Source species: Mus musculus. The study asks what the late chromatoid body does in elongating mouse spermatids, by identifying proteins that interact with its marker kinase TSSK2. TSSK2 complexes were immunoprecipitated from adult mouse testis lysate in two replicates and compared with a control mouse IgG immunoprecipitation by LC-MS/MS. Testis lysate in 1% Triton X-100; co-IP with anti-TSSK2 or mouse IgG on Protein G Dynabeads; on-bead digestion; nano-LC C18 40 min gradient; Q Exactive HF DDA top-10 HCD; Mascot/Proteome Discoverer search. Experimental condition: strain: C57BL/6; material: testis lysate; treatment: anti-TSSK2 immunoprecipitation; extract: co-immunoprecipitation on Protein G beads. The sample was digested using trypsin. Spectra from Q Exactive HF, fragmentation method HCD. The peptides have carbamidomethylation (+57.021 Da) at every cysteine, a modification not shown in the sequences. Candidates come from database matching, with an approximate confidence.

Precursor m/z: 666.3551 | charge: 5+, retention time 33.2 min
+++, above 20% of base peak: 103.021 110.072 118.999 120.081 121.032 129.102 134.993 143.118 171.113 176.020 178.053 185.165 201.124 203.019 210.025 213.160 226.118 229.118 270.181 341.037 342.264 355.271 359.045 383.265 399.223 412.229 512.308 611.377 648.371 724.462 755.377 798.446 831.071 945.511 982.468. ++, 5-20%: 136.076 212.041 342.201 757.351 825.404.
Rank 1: LVGILDILDEENRLPQPSDQHFTSVVHQK 90%
Molecular formula: C147H235N41O47
Theoretical neutral mass: 3326.7259 Da
Cleavages seen: 10 of 28
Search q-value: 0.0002
Source protein: Unconventional myosin-VI (Myo6, Q64331)
Protein's organism: Mus musculus
Order not fixed by the main ion series: L1-V2, L5-D6, D9-Q16, P17-H21, T23-V26, H27-K29
Annotated peaks: 110.072 = imm(H), 120.081 = imm(F), 129.102 = y1-H2O, 143.118 = GI-CO internal, 171.113 = GI internal, 185.165 = a2, 201.124 = LD-CO internal, 213.160 = b2, 226.118 = PQ internal, 229.118 = LD internal, 270.181 = b3, 342.201 = ILD internal, 355.271 = a4, 383.265 = b4, 399.223 = GILD internal, 412.229 = y3, 611.377 = b6, 724.462 = b7, 755.377 = y13^2, 798.446 = y7, 831.071 = y21^3, 945.511 = y8